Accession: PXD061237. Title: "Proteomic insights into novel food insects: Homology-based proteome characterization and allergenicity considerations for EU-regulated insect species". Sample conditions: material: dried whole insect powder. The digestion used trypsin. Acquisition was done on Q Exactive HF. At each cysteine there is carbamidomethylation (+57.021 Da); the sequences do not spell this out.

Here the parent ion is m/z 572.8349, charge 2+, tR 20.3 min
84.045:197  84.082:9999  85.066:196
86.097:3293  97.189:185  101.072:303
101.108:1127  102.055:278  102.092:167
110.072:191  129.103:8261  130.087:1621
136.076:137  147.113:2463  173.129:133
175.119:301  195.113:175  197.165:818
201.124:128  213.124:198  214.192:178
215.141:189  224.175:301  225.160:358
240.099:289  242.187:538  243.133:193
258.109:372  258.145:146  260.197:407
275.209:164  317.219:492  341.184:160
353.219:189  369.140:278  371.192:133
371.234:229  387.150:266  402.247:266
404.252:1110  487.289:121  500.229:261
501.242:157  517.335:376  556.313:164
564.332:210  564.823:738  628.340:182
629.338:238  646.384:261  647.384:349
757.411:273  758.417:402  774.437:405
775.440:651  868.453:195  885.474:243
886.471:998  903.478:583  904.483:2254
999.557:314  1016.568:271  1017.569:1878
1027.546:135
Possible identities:
1. KLEQEISGLK: very strong
Elemental formula: C50H89N13O17
Monoisotopic mass: 1143.6499 Da
Mass error: +4.6 ppm
From protein: Myosin heavy chain isoform L (Mhc, A0A1B1NJ80)
Measured neutral mass: 1143.655 Da
Residues whose order the peaks leave open: none
Explained peaks: 84.045 is imm. E-H2O, 84.082 is imm. K-NH3, 86.097 is imm. L/I, 101.072 is imm. Q, 101.108 is a1, 102.055 is imm. E, 129.103 is y1-H2O, 130.087 is y1-NH3, 147.113 is y1, 214.192 is a2, 224.175 is b2-H2O, 225.160 is b2-NH3, 242.187 is b2, 258.145 is int ISG, 260.197 is y2, 317.219 is y3, 353.219 is b3-H2O, 369.140 is int EQE-H2O, 371.192 is int LEQ, 371.234 is b3, 387.150 is int EQE, 404.252 is y4, 517.335 is y5, 628.340 is b5, 646.384 is y6, 757.411 is y7-NH3, 774.437 is y7, 868.453 is b8-NH3, 885.474 is b8, 903.478 is y8, 1016.568 is y9